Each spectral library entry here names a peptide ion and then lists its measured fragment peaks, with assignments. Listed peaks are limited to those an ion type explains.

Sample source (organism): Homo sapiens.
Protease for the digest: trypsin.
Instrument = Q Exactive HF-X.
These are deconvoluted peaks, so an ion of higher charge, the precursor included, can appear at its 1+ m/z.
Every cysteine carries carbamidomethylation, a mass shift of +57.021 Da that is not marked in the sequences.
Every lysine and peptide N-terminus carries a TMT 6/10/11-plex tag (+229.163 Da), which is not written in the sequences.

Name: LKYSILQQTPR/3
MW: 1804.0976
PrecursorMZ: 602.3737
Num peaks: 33
101.07 64 Imm-Q
112.09 32 Imm-R-NH3
158.09 35 y1-NH3
175.12 87 y1
230.17 310 tag ion
255.15 192 y2-NH3
272.17 97 y2
315.26 50 a1
343.25 69 b1
356.19 25 y3-NH3
373.22 24 y3
501.28 37 y4
629.34 57 y5
672.52 45 a2
700.51 72 b2
742.42 87 y6
835.58 68 a3
855.50 34 y7
863.58 73 b3
922.61 68 a4
932.60 30 b4-H2O
942.54 67 y8
950.61 295 b4
1035.70 156 a5
1063.69 262 b5
1105.60 68 y9
1148.78 28 a6
1176.78 257 b6
1276.84 42 a7
1304.83 205 b7
1432.89 71 b8
1462.86 91 y10
1805.11 999 precursor
Est. probability: 0.99

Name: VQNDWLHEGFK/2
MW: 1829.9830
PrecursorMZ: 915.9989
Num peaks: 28
110.07 119 Imm-H
159.09 33 Imm-W
230.17 999 tag ion
267.11 36 internal-HE
301.24 193 a1
329.24 272 b1
376.28 273 y1
429.30 32 a2
457.30 150 b2
523.34 106 y2
543.35 31 a3
571.34 66 b3
580.37 470 y3
669.34 27 b4-NH3
686.37 678 b4
691.40 47 y4-H2O
709.41 312 y4
844.45 42 a5
846.47 451 y5
872.45 322 b5
959.55 70 y6
985.53 137 b6
1094.60 62 a7
1122.59 179 b7
1145.63 228 y7
1251.63 124 b8
1308.65 38 b9
1485.75 25 y10-NH3
Est. probability: 0.99

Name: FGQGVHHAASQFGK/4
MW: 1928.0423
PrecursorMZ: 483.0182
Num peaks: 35
101.07 112 Imm-Q
110.07 679 Imm-H
120.08 804 Imm-F
181.11 36 internal-HA-CO
209.10 105 internal-HA
230.17 201 tag ion
247.13 26 internal-HH-CO
275.13 56 internal-HH
280.14 29 internal-HAA
376.28 273 y1
377.24 34 b1
433.30 999 y2
434.26 42 b2
562.32 62 b3
580.37 339 y3
619.34 200 b4
675.35 36 b11^2
690.41 101 y4-H2O
691.40 93 y4-NH3
718.41 271 b5
827.47 142 a6
855.47 669 b6
964.53 293 a7
975.50 39 b7-NH3
992.53 603 b7
1035.57 67 a8
1045.55 33 b8-H2O
1063.56 523 b8
1106.61 27 a9
1134.60 256 b9
1193.64 34 y9-H2O
1203.62 304 b10-H2O
1221.64 78 b10
1331.68 29 b11-H2O
1349.69 38 b11
Est. probability: 0.99

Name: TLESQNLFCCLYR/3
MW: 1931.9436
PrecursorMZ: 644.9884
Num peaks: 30
101.07 224 Imm-Q
102.05 159 Imm-E
120.08 812 Imm-F
133.04 168 Imm-C(cam)
136.08 450 Imm-Y
158.09 134 y1-NH3
175.12 568 y1
216.10 84 internal-SQ
230.17 999 tag ion
321.07 162 internal-CC
321.16 109 y2-NH3
331.22 220 b1
338.18 176 y2
434.15 107 internal-CCL
444.30 487 b2
451.27 104 y3
468.14 100 internal-FCC
545.35 112 a3
573.34 793 b3
611.30 234 y4
642.37 260 b4-H2O
660.38 263 b4
760.44 101 a5
771.33 645 y5
788.44 357 b5
874.48 89 a6
902.48 456 b6
918.40 726 y6
1031.48 118 y7
1145.52 78 y8
Est. probability: 0.99